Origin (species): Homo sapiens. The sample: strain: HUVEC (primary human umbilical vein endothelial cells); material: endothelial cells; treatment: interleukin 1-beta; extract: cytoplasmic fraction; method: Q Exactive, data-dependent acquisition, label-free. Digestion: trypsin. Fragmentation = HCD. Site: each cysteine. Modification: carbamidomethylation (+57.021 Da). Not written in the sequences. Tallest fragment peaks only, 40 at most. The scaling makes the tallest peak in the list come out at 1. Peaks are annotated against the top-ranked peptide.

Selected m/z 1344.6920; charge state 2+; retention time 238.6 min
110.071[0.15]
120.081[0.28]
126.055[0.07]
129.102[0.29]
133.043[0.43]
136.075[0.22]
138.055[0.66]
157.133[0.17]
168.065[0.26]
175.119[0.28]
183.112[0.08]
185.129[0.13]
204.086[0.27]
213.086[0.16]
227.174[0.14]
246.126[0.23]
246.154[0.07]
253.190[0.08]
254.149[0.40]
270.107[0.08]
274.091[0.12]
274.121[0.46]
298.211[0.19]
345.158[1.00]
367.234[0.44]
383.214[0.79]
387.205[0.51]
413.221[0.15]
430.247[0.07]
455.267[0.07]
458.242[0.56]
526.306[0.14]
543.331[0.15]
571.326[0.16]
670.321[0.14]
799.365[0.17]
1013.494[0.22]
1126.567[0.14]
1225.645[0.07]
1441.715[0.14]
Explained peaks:
  175.119 y1+ +R
  246.154 y2+ +A
  383.214 y3+ +H
  670.321 y6+ +TAD
  799.365 y7+ +E
  1013.494 y9+ +TI
  1126.567 y10+ +I
  1225.645 y11+ +V
  1441.715 y13+ +TD
  185.129 b2+ +AL
  345.158 b3+ +C
  458.242 b4+ +L
  571.326 b5+ +L
  157.133 a2+
  430.247 a4+
  543.331 a5+
  213.086 PD internal
  227.174 LL internal
  246.126 LC-CO internal
  270.107 GPD internal
  274.121 LC internal
  387.205 LCL internal
  110.071 H immonium
  120.081 F immonium
  133.043 C(cam) immonium
Potential peptides: {"ALCLLLGPDFFTDVITIETADHAR": "very high, 99%"}
Mods: only the fixed ones | Mass error: +2.4 ppm | Matched intensity: 66% | Source protein: Major vault protein (MVP, Q14764) | Location: 513-536 | Order taken from the database: A1-L2, L6-F11, T12-D13, T16-I17, T19-D21